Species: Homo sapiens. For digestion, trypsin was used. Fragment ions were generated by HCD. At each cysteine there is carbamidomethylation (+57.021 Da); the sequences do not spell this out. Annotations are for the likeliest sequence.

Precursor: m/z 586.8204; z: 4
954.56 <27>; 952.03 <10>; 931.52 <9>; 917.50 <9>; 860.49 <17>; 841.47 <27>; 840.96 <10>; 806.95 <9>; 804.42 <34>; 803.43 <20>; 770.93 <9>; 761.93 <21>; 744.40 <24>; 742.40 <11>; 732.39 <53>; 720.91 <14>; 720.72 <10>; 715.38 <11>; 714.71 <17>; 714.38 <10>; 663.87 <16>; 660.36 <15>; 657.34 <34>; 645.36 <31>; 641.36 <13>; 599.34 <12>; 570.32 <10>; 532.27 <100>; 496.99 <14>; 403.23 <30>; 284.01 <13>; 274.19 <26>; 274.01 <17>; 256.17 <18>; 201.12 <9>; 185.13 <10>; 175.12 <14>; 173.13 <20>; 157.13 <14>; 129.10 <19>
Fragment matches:
* 660.36 = y5
* 860.49 = y7
* 931.52 = y8
* 720.72 = y19+++
* 744.40 = y20+++
* 185.13 = b2
* 714.38 = b7
* 129.10 = y1-H2O
* 806.95 = y14-H2O++
* 157.13 = a2
ID: IAQ(deam)EATVLKDELTASLEEVRK (fairly high)
Monoisotopic mass: 2343.2533 Da
Mass error: -0.4 ppm
Matched intensity: 17%
Bonds covered: 6 of 20
Protein match: Catenin alpha-3 (CTNNA3, Q9UI47)
Residues: 76-96
Neutral mass: 2343.252 Da
Residues the ladder does not order: Q3-V7, L8-T13, S15-L16, E17-K21